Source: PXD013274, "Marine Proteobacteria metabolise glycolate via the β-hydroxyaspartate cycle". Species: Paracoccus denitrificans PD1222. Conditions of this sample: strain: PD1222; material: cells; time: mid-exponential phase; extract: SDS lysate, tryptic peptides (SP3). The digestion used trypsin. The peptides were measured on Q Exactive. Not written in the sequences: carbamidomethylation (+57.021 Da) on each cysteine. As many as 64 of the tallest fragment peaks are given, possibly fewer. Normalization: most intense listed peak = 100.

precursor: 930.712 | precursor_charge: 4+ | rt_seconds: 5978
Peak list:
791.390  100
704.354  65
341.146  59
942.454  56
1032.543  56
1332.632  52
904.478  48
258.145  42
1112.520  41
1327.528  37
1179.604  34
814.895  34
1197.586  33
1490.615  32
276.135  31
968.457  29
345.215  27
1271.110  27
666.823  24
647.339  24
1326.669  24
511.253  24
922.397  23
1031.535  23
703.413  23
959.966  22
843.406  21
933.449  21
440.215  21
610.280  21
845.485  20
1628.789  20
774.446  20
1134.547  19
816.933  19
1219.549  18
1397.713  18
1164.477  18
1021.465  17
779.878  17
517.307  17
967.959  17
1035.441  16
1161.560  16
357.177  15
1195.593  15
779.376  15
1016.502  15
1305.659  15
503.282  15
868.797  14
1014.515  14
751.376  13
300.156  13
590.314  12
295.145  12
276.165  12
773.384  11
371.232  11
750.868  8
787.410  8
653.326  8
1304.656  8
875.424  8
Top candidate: SLDHWLTHGGDLPAGAGPTPGGEVAFFQLSGGSTGTPK
Certainty: 0.99
Alternative assignments: none
Chemical formula: C166H247N45O53
Intensity explained: 69%
Bonds covered: 19 of 37
Protein: 2,3-dihydroxybenzoate-AMP ligase (Pden_2386, A1B4N1)
Protein positions: 162-199
Protein's organism: Paracoccus denitrificans
Order not shown by the fragments: S1-D11, P13-A14, P18-T19, P20-E23, T34-G35, T36-K38
Marked peaks:
y9: 791.390
y8: 704.354
internal PGGE: 341.146
b19 2+: 942.454
y11: 1032.543
b12: 1332.632
y10: 904.478
internal LSG: 258.145
b23 2+: 1112.520
y12: 1179.604
b16 2+: 814.895
b25 2+: 1197.586
internal FQ: 276.135
y3: 345.215
b26 2+: 1271.110
b12 2+: 666.823
y7: 647.339
y13: 1326.669
internal PGGEVA: 511.253
b17 2+: 843.406
b19-H2O 2+: 933.449
internal PGGEV: 440.215
b11 2+: 610.280
b16: 1628.789
b11: 1219.549
y14: 1397.713
b15 2+ iso1: 779.878
internal GEVA: 357.177
b15 2+: 779.376
y5: 503.282
y11-H2O: 1014.515
b14 2+ iso1: 751.376
internal EVA: 300.156
y6: 590.314
internal FF: 295.145
y9-H2O: 773.384
b14 2+: 750.868
Likely also present: LLDGSTVTPVVADNTCIDAAASVAAVTR [z=3] - y2 276.165, y5 517.307, y7 703.413, y8 774.446, y9 845.485, y13 1304.656